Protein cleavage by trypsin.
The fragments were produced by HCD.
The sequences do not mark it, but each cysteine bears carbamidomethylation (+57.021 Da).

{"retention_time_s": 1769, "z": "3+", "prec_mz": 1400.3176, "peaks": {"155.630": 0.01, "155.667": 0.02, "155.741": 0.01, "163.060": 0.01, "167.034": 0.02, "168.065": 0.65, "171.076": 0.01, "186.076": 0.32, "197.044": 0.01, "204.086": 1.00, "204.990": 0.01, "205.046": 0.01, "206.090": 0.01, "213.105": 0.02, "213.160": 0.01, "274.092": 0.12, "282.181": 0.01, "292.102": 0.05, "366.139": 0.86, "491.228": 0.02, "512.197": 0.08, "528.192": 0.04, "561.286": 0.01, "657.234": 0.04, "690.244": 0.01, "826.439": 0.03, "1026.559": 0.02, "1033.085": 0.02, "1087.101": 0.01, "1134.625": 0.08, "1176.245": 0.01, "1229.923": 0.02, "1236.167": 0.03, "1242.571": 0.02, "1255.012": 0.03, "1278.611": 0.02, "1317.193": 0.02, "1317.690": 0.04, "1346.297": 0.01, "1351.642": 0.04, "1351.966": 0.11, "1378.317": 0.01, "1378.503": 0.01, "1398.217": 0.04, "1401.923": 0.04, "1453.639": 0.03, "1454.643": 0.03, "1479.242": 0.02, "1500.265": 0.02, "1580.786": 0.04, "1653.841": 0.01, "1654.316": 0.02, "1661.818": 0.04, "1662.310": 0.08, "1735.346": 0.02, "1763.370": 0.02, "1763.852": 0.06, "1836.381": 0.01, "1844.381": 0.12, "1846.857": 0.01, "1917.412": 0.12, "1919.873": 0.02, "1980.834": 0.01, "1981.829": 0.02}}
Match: unassigned
Neutral mass: 4197.931 Da